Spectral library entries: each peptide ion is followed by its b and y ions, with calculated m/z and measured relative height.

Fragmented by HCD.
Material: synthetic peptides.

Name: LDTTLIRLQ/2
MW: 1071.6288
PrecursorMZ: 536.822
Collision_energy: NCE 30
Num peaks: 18
147.076 20 y1
229.118 60 b2
260.160 10 y2
321.719 4 y5^2
330.166 13 b3
372.242 2 y6^2
407.245 2 b7^2
416.262 46 y3
422.766 3 y7^2
431.214 7 b4
480.280 2 y8^2
529.346 100 y4
544.298 6 b5
642.430 85 y5
743.477 59 y6
813.483 10 b7
844.525 76 y7
959.552 36 y8

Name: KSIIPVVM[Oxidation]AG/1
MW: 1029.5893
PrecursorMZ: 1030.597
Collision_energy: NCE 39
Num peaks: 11
147.076 11 y2
216.134 35 b2
294.112 100 y3
329.218 57 b3
393.180 43 y4
442.302 64 b4
539.355 5 b5
589.301 53 y6
638.424 14 b6
702.385 6 y7
737.492 6 b7

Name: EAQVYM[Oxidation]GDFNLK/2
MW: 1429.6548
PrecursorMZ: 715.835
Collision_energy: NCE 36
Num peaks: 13
147.113 30 y1
201.087 16 b2
260.197 33 y2
329.146 100 b3
374.240 49 y3
428.214 9 b4
502.231 12 y8^2
521.308 77 y4
636.335 14 y5
693.357 98 y6
840.392 47 y7
1003.455 63 y8
1102.524 19 y9

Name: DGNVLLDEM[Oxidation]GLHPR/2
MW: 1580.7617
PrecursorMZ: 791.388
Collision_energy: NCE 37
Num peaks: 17
173.056 18 b2
175.119 15 y1
272.172 50 y2
287.099 100 b3
386.167 37 b4
409.231 19 y3
499.251 11 b5
522.315 4 y4
579.336 16 y5
612.335 1 b6
705.364 1 y12^2
726.372 8 y6
855.414 12 y7
856.405 5 b8
970.441 25 y8
1083.525 26 y9
1196.609 16 y10

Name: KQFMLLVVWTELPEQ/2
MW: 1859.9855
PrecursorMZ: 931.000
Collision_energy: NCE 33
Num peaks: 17
147.076 25 y1
257.161 1 b2
276.119 6 y2
373.172 100 y3
404.229 1 b3
480.291 1 b8^2
486.256 10 y4
535.270 2 b4
623.854 1 b10^2
648.354 6 b5
761.438 11 b6
860.506 17 b7
959.575 16 b8
1145.654 4 b9
1246.702 3 b10
1375.744 3 b11
1488.828 2 b12

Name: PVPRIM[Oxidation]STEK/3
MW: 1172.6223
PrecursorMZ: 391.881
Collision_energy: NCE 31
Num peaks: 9
147.113 35 y1
197.128 22 b2
276.155 8 y2
377.203 3 y3
450.282 3 b4
464.235 4 y4
489.258 100 y8^2
538.792 13 y9^2
724.355 3 y6

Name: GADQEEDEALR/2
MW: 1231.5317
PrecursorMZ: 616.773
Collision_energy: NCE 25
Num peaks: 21
129.066 17 b2
175.119 20 y1
244.093 59 b3
288.203 16 y2
359.240 22 y3
372.151 15 b4
488.283 17 y4
495.230 17 y8^2
501.194 14 b5
552.744 30 y9^2
588.262 4 y10^2
603.310 45 y5
630.237 4 b6
732.352 93 y6
745.263 2 b7
861.395 100 y7
874.306 2 b8
945.343 4 b9
989.453 16 y8
1058.427 4 b10
1104.480 17 y9